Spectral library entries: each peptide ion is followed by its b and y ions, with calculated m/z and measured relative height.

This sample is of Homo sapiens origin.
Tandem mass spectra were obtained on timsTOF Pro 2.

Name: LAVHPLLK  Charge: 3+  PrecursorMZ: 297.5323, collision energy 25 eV
[260.197] 92 <y2>;
[304.200] 73 <y5 2+>;
[373.281] 68 <y3>;
[470.334] 50 <y4>;
[518.309] 100 <b5>;
[607.393] 70 <y5>

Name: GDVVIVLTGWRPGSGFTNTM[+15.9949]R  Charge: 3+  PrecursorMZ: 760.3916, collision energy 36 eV
[269.126] 1 <y4 2+>;
[272.124] 14 <b3>;
[371.193] 100 <b4>;
[484.277] 70 <b5>;
[537.245] 12 <y4>;
[542.248] 12 <y10 2+>;
[583.345] 46 <b6>;
[620.299] 39 <y11 2+>;
[638.293] 11 <y5>;
[696.429] 43 <b7>;
[713.338] 32 <y12 2+>;
[741.849] 14 <y13 2+>;
[792.373] 54 <y14 2+>;
[797.477] 46 <b8>;
[842.383] 18 <y7>;
[848.915] 97 <y15 2+>;
[854.498] 11 <b9>;
[898.449] 4 <y16 2+>;
[928.986] 12 <b18 2+>;
[929.415] 8 <y8>;
[954.991] 77 <y17 2+>;
[1004.525] 30 <y18 2+>;
[1040.578] 3 <b10>;
[1054.059] 8 <y19 2+>;
[1083.489] 25 <y10>;
[1111.573] 3 <y20 2+>;
[1196.679] 7 <b11>

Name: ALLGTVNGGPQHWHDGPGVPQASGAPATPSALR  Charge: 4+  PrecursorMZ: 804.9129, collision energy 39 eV
[272.166] 42 <y5 2+>;
[288.203] 38 <y2>;
[406.735] 94 <y8 2+>;
[446.272] 45 <y4>;
[514.280] 31 <y11 2+>;
[543.325] 34 <y5>;
[549.799] 34 <y12 2+>;
[644.373] 59 <y6>;
[662.354] 44 <y14 2+>;
[715.410] 30 <y7>;
[726.414] 38 <b8>;
[788.926] 37 <y17 2+>;
[792.389] 26 <b15 2+>;
[812.462] 100 <y8>;
[820.900] 21 <b16 2+>;
[883.500] 23 <y9>;
[940.521] 9 <y10>;
[947.471] 57 <b19 2+>;
[1027.553] 23 <y11>;
[1060.027] 23 <b21 2+>;
[1095.546] 17 <b22 2+>;
[1098.590] 13 <y12>;
[1139.062] 34 <b23 2+>;
[1167.572] 20 <b24 2+>;
[1169.078] 31 <y23 2+>;
[1203.091] 45 <b25 2+>;
[1226.649] 14 <y13>;
[1323.702] 14 <y14>

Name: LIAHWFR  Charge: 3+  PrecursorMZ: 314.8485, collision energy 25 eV
[322.187] 35 <y2>;
[323.166] 40 <y4 2+>;
[358.685] 54 <y5 2+>;
[508.267] 100 <y3>;
[645.326] 34 <y4>;
[716.363] 49 <y5>